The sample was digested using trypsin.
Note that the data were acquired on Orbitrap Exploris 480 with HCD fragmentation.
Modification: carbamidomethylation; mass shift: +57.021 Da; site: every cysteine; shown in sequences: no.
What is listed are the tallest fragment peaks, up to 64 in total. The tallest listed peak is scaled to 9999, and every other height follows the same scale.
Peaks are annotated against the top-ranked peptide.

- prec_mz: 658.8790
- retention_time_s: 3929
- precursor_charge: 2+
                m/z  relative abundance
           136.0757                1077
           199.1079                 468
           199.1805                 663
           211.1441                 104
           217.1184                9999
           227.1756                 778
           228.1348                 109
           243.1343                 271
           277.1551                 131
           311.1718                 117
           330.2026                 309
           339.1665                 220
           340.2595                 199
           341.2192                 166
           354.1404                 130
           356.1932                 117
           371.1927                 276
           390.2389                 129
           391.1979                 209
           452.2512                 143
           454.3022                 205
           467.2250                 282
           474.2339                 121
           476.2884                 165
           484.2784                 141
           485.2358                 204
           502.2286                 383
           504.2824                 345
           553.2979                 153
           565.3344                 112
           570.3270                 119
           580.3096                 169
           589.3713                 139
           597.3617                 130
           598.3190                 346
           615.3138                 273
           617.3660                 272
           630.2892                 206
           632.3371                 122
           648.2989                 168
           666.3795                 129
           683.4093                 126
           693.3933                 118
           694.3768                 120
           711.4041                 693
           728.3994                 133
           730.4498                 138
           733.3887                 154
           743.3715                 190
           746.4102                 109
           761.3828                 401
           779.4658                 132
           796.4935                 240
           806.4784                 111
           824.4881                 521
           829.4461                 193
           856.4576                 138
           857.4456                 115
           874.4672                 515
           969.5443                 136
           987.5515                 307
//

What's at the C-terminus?
That is threonine (T).

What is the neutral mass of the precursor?
1315.743 Da = 2 × (m/z − 1.00728).

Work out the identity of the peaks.
217.1184 = y2, 330.2026 = y3, 227.1756 = b2, 340.2595 = b3, 597.3617 = b5, 711.4041 = b7, 824.4881 = b8, 987.5515 = b9, 199.1079 = y2-H2O, 693.3933 = b7-H2O, 694.3768 = b7-NH3, 806.4784 = b8-H2O, 969.5443 = b9-H2O, 199.1805 = a2, 683.4093 = a7, 796.4935 = a8, 211.1441 = internal-LP, 228.1348 = internal-GGL, 243.1343 = internal-IE, 277.1551 = internal-LY, 356.1932 = internal-QGGL, 371.1927 = internal-IEQ, 390.2389 = internal-LYL, 391.1979 = internal-GGLY, 484.2784 = internal-IIEQ, 136.0757 = immonium Y

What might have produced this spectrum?
LIIEQGGLYLPT - 0.99

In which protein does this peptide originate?
11S globulin (Q9AXL9, Brassica napus), residues 78 to 89 (shared; other genes: 2).

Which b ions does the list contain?
b2, b3, b5, b7, b8 and b9.

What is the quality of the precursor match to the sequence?
The theoretical value, m/z 658.8767, yields a relative error of +3.6 ppm.

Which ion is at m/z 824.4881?
The m/z 824.4881 peak is b8, meaning the first 8 residues (LIIEQGGL), charge 1+.